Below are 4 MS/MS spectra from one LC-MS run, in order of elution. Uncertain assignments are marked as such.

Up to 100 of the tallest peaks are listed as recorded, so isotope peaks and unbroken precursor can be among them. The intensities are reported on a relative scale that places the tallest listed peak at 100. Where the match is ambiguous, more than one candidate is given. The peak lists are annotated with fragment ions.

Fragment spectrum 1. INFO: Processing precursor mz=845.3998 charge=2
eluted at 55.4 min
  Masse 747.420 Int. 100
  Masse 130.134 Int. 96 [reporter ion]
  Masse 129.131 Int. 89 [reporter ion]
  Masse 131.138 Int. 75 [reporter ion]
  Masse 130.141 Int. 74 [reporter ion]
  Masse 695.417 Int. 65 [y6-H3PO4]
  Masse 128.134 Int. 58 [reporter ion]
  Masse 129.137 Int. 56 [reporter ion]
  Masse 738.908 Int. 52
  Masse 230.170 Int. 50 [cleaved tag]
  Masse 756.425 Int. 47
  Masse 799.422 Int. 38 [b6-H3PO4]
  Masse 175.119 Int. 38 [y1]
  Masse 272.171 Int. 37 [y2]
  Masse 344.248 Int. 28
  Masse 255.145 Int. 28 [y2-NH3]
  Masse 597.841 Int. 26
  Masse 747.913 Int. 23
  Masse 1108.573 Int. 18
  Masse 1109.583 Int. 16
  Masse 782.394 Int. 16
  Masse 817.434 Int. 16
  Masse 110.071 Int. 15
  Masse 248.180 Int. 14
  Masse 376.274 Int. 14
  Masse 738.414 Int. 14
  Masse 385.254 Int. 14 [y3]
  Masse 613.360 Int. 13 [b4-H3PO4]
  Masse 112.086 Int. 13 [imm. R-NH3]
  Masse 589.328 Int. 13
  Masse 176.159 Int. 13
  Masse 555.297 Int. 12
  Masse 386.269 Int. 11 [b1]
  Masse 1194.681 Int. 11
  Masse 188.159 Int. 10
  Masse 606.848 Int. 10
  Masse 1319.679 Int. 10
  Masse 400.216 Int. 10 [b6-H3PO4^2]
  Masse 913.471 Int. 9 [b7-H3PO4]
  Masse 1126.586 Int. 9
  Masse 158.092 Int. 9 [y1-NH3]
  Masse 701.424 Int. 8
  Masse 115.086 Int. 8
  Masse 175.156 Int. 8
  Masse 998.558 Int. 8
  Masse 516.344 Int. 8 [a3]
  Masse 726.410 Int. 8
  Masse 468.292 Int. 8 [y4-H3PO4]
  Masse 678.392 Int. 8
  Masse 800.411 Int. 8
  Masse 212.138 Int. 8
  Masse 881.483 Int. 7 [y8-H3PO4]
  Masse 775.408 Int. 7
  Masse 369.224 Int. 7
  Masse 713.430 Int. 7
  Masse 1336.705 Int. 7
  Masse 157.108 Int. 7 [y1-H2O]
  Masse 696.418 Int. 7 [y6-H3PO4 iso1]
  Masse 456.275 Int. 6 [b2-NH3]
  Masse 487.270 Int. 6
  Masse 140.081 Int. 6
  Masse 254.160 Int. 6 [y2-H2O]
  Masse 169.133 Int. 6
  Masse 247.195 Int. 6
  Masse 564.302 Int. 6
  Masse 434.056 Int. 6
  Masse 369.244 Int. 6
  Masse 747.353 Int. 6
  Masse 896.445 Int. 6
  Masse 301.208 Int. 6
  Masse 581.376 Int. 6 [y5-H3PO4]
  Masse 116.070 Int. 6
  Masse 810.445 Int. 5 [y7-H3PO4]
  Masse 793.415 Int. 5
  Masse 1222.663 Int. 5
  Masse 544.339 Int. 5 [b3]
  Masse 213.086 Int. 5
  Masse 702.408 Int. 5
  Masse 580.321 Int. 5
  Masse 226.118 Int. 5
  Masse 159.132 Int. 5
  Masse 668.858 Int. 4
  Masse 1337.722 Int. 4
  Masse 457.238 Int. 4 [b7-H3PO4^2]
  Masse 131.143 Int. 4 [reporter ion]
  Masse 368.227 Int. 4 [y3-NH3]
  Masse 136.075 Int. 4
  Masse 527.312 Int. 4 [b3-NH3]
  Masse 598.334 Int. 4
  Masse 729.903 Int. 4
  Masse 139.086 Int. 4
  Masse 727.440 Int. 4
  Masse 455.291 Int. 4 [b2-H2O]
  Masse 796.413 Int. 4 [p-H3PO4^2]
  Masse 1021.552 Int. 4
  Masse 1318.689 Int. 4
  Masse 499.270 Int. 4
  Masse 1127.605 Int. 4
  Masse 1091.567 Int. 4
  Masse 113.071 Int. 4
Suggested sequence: [TMT6plex]-RSAS[Phospho]ADNLT[Phospho]LPR (98%)
Chemical formula: C61[13C]4H115N20[15N]O27P2 | Calculated mass: 1688.7851 Da | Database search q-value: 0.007 | Stretches of unproven order: S2-A3, S4-T9

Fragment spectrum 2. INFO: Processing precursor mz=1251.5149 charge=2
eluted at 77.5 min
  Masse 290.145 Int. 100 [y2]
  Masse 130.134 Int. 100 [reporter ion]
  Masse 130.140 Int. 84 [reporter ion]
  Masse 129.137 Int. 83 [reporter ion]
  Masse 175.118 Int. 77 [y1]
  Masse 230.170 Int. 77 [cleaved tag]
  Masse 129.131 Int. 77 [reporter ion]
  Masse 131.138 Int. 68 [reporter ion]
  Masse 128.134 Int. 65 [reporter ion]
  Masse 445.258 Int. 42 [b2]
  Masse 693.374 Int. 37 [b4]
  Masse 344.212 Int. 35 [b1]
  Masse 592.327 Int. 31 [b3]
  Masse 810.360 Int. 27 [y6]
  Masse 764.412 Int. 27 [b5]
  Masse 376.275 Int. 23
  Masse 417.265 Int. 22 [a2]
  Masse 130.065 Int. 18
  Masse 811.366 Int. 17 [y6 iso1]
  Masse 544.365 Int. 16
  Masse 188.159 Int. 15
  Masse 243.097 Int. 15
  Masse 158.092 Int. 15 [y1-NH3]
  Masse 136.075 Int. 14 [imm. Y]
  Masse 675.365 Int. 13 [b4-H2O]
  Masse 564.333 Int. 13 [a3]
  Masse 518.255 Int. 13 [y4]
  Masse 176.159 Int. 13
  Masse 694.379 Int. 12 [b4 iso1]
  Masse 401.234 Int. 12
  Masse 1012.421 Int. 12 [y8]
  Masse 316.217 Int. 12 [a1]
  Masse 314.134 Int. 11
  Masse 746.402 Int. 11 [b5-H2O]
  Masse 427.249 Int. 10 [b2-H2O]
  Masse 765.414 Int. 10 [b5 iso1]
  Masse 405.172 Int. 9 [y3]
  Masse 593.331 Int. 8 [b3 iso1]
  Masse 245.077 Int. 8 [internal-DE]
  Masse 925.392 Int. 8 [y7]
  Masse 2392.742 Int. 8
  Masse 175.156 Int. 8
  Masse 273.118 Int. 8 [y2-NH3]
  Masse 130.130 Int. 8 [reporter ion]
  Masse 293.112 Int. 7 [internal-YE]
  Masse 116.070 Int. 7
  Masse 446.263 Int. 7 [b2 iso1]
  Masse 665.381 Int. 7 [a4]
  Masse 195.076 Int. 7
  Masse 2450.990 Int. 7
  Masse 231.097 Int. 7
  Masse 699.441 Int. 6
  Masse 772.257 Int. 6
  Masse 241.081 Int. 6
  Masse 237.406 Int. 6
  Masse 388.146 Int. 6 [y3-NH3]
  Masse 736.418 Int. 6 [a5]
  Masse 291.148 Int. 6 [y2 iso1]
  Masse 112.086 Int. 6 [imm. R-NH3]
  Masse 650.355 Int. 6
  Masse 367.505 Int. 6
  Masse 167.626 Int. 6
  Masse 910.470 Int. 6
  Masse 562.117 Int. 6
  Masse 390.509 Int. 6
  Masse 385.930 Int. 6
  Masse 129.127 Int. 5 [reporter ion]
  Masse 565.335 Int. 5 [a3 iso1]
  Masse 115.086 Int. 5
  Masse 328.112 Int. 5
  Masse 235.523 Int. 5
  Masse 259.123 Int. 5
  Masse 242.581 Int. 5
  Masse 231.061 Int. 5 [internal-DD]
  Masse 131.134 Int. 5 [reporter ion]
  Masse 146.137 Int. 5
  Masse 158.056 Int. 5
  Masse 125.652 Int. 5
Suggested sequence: [TMT6plex]-NTFTAWS[Phospho]DEESDYEIDDR (98%)
Chemical formula: C101[13C]4H150N24[15N]O44P | Calculated mass: 2501.0111 Da | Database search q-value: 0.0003 | Stretches of unproven order: W6-E10, Y13-E14

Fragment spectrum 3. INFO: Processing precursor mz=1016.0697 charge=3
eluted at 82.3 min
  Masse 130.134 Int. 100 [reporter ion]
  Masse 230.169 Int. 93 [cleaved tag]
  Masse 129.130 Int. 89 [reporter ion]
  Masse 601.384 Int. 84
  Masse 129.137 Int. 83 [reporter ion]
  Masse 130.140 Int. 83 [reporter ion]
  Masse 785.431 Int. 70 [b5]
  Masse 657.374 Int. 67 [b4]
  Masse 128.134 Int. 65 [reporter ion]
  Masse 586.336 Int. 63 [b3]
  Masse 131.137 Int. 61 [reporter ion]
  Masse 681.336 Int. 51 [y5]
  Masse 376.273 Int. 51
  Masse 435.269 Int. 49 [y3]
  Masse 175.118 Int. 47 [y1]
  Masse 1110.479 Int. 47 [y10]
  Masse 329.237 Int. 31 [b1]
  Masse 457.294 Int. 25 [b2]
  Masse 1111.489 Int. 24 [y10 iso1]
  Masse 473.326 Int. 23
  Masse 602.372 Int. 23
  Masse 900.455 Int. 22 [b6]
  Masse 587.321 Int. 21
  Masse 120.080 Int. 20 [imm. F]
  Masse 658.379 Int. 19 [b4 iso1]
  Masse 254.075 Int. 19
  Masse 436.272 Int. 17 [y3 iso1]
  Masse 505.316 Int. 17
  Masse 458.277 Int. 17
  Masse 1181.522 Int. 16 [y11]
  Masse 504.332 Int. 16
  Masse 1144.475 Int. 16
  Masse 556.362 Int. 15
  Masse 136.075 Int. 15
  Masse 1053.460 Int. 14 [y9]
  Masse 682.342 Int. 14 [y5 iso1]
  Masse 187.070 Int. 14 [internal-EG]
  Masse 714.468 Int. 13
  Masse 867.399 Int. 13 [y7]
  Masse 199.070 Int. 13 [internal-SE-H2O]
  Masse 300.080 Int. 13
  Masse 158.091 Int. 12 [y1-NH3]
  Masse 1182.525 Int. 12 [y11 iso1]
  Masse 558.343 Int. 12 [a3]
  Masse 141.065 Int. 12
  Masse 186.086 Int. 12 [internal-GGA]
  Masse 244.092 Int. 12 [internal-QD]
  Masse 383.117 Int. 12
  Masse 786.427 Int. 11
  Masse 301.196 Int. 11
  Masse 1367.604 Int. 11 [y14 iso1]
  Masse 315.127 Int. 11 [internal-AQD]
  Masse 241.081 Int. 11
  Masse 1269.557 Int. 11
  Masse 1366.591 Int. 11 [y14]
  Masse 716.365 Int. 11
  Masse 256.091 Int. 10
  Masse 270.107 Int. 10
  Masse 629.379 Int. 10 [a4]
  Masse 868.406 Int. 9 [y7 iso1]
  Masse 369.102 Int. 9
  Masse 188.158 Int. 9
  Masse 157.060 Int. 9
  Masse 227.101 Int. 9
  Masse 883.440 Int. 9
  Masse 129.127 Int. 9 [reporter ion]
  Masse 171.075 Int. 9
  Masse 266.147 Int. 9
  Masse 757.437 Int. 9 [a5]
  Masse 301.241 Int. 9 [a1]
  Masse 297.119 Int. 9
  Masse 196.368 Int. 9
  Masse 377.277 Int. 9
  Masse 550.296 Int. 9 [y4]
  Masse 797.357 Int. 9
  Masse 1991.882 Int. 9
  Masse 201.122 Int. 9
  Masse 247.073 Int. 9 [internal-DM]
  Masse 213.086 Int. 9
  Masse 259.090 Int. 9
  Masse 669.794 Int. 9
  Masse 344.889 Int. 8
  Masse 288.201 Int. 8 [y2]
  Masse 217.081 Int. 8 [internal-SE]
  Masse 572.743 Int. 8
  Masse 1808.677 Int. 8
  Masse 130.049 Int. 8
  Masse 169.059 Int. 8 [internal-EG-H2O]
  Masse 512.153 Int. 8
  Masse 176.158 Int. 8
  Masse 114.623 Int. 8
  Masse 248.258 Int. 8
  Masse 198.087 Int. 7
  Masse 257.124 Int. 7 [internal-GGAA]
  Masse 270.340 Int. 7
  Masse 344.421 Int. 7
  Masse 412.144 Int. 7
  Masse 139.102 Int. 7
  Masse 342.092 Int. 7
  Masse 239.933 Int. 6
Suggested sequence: [TMT6plex]-VQEAQDS[Phospho]DS[Phospho]DSEGGAAGGEADMDFLR (45%) / [TMT6plex]-VQEAQDS[Phospho]DSDS[Phospho]EGGAAGGEADMDFLR (35%) / [TMT6plex]-VQEAQDSDS[Phospho]DS[Phospho]EGGAAGGEADMDFLR (15%)

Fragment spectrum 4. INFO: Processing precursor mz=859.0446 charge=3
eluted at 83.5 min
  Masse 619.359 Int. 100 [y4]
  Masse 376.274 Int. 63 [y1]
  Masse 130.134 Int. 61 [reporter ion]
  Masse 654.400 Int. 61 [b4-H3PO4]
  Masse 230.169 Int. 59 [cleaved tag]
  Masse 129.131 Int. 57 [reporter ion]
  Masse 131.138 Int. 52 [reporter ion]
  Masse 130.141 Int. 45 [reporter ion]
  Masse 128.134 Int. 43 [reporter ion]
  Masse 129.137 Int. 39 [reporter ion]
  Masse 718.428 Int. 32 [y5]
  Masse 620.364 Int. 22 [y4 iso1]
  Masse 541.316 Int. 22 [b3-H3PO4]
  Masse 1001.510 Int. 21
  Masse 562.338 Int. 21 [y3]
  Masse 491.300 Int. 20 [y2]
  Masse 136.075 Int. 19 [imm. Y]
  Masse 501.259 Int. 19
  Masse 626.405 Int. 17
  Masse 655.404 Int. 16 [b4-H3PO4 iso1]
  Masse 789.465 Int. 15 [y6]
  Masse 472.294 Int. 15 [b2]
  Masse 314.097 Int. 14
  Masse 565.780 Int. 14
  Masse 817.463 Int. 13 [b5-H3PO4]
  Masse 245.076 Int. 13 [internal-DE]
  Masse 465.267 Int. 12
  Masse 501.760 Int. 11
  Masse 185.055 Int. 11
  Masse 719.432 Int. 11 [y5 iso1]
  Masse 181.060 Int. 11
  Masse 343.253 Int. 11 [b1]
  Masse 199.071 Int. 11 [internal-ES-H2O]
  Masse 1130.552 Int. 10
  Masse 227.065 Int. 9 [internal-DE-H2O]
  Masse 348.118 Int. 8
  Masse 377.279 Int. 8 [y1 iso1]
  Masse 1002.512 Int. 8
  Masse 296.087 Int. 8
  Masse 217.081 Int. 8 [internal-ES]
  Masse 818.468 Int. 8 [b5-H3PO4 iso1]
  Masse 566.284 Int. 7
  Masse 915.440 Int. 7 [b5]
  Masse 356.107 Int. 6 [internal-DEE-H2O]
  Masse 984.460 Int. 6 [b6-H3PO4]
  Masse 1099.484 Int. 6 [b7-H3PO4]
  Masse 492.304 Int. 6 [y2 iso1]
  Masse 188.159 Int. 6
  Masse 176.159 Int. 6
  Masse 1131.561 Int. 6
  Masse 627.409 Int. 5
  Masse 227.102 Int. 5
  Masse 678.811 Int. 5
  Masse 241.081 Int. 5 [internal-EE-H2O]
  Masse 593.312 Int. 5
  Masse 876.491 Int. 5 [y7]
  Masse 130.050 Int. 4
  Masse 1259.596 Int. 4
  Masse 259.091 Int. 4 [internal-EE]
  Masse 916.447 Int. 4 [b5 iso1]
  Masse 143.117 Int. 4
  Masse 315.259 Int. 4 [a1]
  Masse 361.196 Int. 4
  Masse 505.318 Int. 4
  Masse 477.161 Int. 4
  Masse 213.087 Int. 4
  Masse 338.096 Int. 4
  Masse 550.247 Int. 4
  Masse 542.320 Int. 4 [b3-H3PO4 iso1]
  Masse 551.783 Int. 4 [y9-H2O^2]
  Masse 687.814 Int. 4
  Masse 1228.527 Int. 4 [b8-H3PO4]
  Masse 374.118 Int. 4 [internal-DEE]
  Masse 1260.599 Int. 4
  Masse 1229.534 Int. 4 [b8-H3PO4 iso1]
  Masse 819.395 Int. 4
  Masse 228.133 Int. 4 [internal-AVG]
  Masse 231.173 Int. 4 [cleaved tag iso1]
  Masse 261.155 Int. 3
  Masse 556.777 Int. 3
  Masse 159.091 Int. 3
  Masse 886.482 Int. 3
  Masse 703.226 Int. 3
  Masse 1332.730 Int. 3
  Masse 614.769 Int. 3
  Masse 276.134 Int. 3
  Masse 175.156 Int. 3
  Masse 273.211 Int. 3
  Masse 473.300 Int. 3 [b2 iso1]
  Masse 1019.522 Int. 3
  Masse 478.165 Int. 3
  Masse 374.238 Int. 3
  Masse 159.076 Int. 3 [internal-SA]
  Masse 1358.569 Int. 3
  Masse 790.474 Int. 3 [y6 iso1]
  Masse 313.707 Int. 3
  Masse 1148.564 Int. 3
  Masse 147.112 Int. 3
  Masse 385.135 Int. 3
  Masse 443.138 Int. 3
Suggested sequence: [TMT6plex]-LES[Phospho]LYS[Phospho]DEEDESAVGADK[TMT6plex] (99%)
Chemical formula: C97[13C]8H167N21[15N]2O47P2 | Calculated mass: 2574.1069 Da | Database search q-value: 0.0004 | Stretches of unproven order: S3-Y5, S6-E11

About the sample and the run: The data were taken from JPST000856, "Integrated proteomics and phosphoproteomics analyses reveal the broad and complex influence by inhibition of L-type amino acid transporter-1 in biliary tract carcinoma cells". Organism of origin: Homo sapiens. Sample details: strain: KKU-100; material: biliary tract cancer cells; extract: IMAC phosphopeptide enrichment. Cleavage enzyme: trypsin. The mass spectrometer used for acquisition was Q Exactive.